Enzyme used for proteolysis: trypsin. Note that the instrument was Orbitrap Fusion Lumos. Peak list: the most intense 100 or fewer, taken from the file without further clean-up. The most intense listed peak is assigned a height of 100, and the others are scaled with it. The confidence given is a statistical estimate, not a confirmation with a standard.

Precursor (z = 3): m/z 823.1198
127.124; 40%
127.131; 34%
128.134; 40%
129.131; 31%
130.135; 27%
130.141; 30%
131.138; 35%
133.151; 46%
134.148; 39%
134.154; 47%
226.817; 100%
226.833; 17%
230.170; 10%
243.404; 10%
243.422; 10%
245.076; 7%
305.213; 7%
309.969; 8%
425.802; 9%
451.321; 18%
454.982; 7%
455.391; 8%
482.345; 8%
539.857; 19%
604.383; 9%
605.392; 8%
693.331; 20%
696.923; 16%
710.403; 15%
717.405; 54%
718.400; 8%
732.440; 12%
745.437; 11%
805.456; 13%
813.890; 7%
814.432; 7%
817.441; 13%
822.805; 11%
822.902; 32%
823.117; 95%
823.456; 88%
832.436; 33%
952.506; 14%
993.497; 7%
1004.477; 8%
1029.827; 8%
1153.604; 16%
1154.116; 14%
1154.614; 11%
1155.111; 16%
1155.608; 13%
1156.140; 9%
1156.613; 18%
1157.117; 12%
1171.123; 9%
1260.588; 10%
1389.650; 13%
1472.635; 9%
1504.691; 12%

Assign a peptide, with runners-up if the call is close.
* [+304.2071]-K[+304.2071]LLDEGQAGDN[+0.9840]C[+57.0215]GVLLR (firm, 99%)

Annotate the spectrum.
717.405 = y6, 832.436 = y7, 1004.477 = y9, 1260.588 = y12, 1389.650 = y13, 1504.691 = y14, 425.802 = b2^2, 482.345 = b3^2, 539.857 = b4^2, 604.383 = b5^2, 696.923 = b7^2, 732.440 = b8^2, 817.441 = precursor-NH3^3, 823.117 = precursor^3, 305.213 = cleaved tag, 127.124 = tag reporter, 127.131 = tag reporter, 128.134 = tag reporter, 129.131 = tag reporter, 130.135 = tag reporter, 130.141 = tag reporter, 131.138 = tag reporter, 133.151 = tag reporter, 134.148 = tag reporter, 134.154 = tag reporter, 823.456 = precursor^3 M+1

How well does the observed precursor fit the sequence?
The calculated m/z comes out at 823.1205, for an error of -0.9 ppm.

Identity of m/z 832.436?
That's y7 at m/z 832.436, in other words the last 7 residues (NCGVLLR), charge 1+.